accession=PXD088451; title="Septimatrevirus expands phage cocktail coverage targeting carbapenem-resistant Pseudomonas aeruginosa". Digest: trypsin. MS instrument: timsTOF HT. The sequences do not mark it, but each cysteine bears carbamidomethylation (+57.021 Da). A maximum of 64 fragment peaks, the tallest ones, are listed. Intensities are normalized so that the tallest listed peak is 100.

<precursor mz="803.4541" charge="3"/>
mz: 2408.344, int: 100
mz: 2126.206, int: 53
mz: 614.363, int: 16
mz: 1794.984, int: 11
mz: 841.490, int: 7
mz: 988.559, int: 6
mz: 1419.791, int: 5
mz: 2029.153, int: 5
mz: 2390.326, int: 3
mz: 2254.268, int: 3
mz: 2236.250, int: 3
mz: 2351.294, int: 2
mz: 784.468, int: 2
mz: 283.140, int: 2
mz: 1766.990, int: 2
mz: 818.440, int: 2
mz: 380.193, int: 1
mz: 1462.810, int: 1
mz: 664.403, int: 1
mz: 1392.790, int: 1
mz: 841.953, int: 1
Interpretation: GPQPPDILKPTYIFGGIPLTQR
Certainty: very likely, 90%
Also possible: none
Chemical formula: C113H178N28O30
Monoisotopic mass: 2407.3264 Da
Precursor mass error: +5.9 ppm
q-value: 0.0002
Measured neutral mass: 2407.340 Da
Order not fixed by the main ion series: G1-P2, P5-L8, P10-I13, G16-I17, P18-R22
Interpreted peaks: 614.363 y5 | 784.468 y7 | 841.490 y8 | 988.559 y9 | 1462.810 y13 | 2029.153 y18 | 2126.206 y19 | 2254.268 y20 | 283.140 b3 | 380.193 b4 | 818.440 b8 | 1794.984 b17 | 2236.250 y20-H2O | 1766.990 a17 | 2408.344 parent | 664.403 internal-PPDILK